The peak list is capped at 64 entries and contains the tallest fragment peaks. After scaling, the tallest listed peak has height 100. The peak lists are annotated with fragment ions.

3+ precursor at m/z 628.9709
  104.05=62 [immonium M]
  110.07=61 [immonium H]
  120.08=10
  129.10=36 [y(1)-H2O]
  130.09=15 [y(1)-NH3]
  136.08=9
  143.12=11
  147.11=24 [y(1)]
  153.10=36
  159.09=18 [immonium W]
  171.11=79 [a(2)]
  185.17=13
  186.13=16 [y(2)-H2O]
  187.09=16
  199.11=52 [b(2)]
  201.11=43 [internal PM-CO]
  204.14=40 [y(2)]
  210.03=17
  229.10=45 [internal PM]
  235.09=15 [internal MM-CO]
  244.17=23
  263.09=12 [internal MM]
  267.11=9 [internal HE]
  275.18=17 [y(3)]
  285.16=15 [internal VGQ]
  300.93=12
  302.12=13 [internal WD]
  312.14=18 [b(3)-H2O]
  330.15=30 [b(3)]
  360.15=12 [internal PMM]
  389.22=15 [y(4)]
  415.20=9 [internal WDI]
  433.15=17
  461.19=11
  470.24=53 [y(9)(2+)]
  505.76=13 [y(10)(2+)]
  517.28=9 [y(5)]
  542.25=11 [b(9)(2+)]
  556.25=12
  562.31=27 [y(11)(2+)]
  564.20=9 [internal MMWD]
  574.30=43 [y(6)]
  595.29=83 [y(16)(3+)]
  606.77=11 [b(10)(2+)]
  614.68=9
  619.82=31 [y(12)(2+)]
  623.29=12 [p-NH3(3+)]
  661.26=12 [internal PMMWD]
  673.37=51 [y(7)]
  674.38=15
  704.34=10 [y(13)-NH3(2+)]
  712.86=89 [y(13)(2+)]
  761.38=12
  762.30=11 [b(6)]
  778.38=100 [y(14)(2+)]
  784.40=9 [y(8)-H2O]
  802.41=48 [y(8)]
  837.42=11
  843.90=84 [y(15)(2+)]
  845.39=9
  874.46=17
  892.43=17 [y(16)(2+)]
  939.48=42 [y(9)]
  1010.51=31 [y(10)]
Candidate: TPMMWDIAHEVGQNAGK
Est. probability: 0.99
Competing matches: none found
Elemental formula: C81H125N23O25S2 | Mass error: +13.3 ppm | Bonds covered: 16 of 16

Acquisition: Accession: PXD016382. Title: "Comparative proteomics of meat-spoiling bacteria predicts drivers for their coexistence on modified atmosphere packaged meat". Sample details: material: bacterial cells; medium: meat simulation medium; time: exponential growth phase. The sample was digested using trypsin. The instrument was Q Exactive HF-X, and the fragmentation method was HCD.